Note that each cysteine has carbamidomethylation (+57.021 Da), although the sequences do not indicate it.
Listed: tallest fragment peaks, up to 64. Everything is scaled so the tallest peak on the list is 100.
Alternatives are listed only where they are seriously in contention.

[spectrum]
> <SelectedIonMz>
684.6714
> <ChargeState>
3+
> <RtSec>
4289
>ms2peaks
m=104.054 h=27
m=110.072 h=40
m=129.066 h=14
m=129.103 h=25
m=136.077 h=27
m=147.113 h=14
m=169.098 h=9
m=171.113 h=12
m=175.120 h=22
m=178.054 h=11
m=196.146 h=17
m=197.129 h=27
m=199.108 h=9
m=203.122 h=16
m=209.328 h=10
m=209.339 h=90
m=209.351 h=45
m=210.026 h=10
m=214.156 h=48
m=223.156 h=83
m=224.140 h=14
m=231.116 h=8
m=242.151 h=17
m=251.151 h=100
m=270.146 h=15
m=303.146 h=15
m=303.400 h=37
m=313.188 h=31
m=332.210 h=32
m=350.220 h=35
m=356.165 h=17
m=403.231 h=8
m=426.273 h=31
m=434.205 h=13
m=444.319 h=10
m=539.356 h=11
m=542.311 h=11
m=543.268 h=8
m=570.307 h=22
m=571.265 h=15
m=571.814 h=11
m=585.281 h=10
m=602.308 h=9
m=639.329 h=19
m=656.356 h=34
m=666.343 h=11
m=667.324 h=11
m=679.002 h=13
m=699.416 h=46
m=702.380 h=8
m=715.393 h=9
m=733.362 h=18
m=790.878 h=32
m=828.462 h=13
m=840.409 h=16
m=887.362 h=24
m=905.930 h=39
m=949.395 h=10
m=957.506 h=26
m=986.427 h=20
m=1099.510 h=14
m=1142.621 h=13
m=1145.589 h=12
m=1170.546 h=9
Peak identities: 104.054 Imm-M, 136.077 Imm-Y, 175.120 y1, 214.156 a2, 224.140 b2-H2O, 242.151 b2, 356.165 b3-NH3, 403.231 y3, 571.814 y10++, 679.002 parent-NH3+++, 699.416 y6, 733.362 y12++, 790.878 y13++, 828.462 y7, 840.409 y14++, 905.930 y15++, 949.395 b8-H2O, 957.506 y8, 1142.621 y10
Call: QIMVDCYGKEEPAKVER
ID confidence: 0.99
Other contenders: n/a
Formula: C87H142N24O29S2 | Backbone bonds with an ion: 10 of 16 | Neutral mass: 2050.992 Da | Order taken from the database: Q1-I2, C6-Y7, G8-K9, P12-K14, V15-E16

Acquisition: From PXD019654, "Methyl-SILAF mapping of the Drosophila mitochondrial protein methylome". The sample derives from Drosophila melanogaster. Larvae grown on holidic food with light or isotope-labelled serine; total larval proteins reduced, alkylated, trypsin-digested, desalted on C18; LC-MS/MS on Q Exactive HF. The peptides result from digestion with trypsin. MS2 fragmentation method: HCD.